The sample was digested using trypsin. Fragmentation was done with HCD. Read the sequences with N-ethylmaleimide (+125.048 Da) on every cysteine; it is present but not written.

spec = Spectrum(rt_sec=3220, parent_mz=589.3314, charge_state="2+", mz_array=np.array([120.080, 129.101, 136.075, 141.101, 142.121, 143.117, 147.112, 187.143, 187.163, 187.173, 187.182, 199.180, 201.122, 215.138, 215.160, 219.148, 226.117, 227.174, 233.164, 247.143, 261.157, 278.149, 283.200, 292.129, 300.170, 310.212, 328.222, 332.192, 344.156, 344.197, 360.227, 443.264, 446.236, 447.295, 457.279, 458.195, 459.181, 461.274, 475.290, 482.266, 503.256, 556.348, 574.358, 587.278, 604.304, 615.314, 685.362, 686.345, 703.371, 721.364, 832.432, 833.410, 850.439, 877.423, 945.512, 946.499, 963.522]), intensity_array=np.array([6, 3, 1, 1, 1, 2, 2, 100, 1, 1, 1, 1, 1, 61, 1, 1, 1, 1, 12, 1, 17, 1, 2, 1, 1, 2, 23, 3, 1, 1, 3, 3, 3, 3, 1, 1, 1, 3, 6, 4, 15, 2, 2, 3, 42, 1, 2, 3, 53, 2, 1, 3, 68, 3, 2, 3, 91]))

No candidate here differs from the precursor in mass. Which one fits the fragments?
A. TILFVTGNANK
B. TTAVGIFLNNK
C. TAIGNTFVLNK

Answer: A (TILFVTGNANK).

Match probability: 99%
Peak identities: 120.080: immonium F; 129.101: y1-H2O; 147.112: y1; 187.143: a2; 199.180: internal IL-CO; 201.122: internal VT; 215.138: b2; 219.148: internal FV-CO; 227.174: internal IL; 247.143: internal FV; 261.157: y2; 310.212: b3-H2O; 328.222: b3; 332.192: y3; 344.156: internal TGNA; 360.227: internal LFV; 446.236: y4; 447.295: a4; 457.279: b4-H2O; 461.274: internal LFVT; 475.290: b4; 482.266: y9^2; 503.256: y5; 556.348: b5-H2O; 574.358: b5; 587.278: y6-NH3; 604.304: y6; 685.362: y7-H2O; 686.345: y7-NH3; 703.371: y7; 832.432: y8-H2O; 833.410: y8-NH3; 850.439: y8; 945.512: y9-H2O; 946.499: y9-NH3; 963.522: y9